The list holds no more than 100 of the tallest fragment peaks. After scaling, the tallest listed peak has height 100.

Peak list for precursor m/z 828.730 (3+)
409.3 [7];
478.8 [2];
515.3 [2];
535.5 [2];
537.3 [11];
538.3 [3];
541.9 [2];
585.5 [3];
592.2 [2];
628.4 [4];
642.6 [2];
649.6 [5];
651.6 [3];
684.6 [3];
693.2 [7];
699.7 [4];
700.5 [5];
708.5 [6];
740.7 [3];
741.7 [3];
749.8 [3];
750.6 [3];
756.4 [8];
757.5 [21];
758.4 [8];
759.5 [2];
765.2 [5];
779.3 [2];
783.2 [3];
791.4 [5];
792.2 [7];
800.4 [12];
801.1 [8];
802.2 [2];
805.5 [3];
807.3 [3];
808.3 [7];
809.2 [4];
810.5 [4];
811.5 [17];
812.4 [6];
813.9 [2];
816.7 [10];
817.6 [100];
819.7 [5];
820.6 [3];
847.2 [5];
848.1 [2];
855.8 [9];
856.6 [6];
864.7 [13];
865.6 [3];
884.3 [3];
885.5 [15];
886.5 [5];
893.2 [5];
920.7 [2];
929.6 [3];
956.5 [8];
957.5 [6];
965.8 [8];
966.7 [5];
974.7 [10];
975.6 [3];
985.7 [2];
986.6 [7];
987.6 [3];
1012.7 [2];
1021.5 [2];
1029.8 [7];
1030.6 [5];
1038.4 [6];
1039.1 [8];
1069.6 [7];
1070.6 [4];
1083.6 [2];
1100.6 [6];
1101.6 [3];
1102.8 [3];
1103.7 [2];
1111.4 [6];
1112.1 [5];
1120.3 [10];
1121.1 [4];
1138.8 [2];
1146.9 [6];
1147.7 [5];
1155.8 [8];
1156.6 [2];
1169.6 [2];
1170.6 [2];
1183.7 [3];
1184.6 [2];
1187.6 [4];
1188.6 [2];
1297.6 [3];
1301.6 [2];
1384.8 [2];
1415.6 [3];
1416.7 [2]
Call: KAEDALQEALNNSNTQGYQYAR (0.99)
Mods: none
Chemical formula: C104H162N32O39
Explained intensity: 35%
Bonds covered: 15 of 21
Organism: Borreliella burgdorferi
Fragment matches:
ion	m/z
y6	757.5
y7 or b8	885.5
b16^2	864.7
y14^2 or b15^2	800.4
y4	537.3
b20^2	1120.3
b18^2	974.7
b21^2	1155.8
b7	756.4
b9	956.5
y6 iso1	758.4
b10	1069.6
y8	986.6
y3	409.3
y9	1100.6
b9 iso1	957.5
y5	700.5
b10 iso1	1070.6
b6	628.4
y10	1187.6
b11	1183.7
y8 iso1	987.6
y12	1415.6
y4 iso1	538.3
y9 iso1	1101.6
b12	1297.6
y11	1301.6
y17^2	985.7
y9-NH3	1083.6
y10 iso1	1188.6
b11 iso1	1184.6
b5	515.3
y12 iso1	1416.7
b13	1384.8

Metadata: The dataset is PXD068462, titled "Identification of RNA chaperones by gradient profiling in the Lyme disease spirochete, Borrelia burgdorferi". Species of origin: Borreliella burgdorferi. Sample conditions: run type: fraction series; strain: B31-5A4; material: cell lysate; medium: BSK-II medium; extract: glycerol gradient 10-40% fraction; fraction: fraction 1. Peptides were generated by digestion with trypsin. These are CID spectra acquired on LTQ Orbitrap Velos. The fragment scans are low resolution (about ±0.5 m/z).